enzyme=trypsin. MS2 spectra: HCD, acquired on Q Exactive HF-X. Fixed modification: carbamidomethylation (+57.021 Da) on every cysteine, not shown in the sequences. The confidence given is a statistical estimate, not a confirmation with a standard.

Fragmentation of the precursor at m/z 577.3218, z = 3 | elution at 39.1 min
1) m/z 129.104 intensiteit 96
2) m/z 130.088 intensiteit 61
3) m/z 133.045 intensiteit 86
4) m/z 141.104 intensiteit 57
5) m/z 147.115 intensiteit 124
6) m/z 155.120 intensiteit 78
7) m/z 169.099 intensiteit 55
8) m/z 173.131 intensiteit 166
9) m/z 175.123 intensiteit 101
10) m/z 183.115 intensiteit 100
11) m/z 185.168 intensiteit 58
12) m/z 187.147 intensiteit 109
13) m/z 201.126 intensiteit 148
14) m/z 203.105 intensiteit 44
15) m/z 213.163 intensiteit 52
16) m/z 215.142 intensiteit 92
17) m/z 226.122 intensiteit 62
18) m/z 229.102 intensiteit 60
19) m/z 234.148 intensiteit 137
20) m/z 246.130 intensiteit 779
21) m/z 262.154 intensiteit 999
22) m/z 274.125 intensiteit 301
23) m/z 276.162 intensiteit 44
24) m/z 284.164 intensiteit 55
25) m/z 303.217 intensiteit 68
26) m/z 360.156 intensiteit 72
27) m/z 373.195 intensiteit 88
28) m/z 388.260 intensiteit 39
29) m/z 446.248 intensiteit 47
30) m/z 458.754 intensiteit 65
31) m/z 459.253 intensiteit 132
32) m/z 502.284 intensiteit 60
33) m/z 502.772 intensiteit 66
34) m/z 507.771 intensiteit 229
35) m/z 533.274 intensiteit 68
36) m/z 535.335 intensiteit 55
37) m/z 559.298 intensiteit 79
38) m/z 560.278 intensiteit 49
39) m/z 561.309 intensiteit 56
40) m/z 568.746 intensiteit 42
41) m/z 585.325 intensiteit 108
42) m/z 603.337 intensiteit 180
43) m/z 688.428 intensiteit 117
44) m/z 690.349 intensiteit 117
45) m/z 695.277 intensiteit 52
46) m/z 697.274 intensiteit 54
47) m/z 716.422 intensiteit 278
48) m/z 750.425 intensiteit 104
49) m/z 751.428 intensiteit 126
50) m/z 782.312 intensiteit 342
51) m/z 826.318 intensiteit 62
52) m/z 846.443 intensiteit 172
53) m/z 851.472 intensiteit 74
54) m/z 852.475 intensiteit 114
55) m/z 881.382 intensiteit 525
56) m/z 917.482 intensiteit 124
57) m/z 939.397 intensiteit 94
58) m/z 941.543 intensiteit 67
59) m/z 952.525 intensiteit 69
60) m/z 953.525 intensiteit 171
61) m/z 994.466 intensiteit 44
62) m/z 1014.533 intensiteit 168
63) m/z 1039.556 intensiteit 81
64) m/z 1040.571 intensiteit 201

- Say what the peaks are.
  175.12 [y1], 226.12 [internal PAG], 303.22 [y2], 502.28 [b4], 507.77 [y9^2], 561.31 [y4], 585.33 [b11^2], 603.34 [b5], 688.43 [a6], 690.35 [y5], 716.42 [b6], 846.44 [y7], 917.48 [y8], 941.54 [b9], 1014.53 [y9]

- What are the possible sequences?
  RTMITLPAGVEEEKR, 99%
Likely co-fragmented peptide: ISTTSQFQIK, 2+, precursor 576.82. Ions: 147.12 [y1], 201.13 [b2], 388.26 [y3], 750.43 [y6], 851.47 [y7], 952.53 [y8], 1039.56 [y9]